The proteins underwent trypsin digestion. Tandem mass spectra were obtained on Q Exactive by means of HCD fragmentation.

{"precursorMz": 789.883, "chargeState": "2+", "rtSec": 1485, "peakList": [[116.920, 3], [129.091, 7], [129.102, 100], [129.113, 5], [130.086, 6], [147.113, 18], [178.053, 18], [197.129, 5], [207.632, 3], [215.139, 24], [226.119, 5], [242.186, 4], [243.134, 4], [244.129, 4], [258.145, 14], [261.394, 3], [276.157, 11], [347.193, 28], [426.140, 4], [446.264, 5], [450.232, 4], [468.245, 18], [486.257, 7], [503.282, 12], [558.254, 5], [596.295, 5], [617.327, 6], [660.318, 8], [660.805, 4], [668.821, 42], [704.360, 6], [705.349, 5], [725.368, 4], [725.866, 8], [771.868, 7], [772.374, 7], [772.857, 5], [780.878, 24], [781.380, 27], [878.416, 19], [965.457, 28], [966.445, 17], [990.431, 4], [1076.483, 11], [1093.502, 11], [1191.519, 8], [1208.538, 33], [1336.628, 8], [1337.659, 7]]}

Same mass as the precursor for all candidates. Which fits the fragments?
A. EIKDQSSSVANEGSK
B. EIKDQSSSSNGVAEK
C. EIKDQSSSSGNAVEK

(B)
b and y ions matched in the spectrum: 11 for A, 17 for B and 14 for C.

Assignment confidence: 0.99
Matched peaks: y1-H2O 129.10, y1-NH3 130.09, y1 147.11, a2 215.14, int. IK 242.19, b2 243.13, int. KD 244.13, y2-H2O 258.15, y2 276.16, y3 347.19, y4 446.26, b4-H2O 468.25, b4 486.26, y5 503.28, b11-H2O++ 558.25, b5-H2O 596.30, y6 617.33, y13-NH3++ 660.32, y13++ 668.82, y7 704.36, y14++ 725.37, parent-H2O++ 780.88, parent-NH3++ 781.38, y9 878.42, y10 965.46, b10 1076.48, y11 1093.50, y12-NH3 1191.52, y12 1208.54, y13 1336.63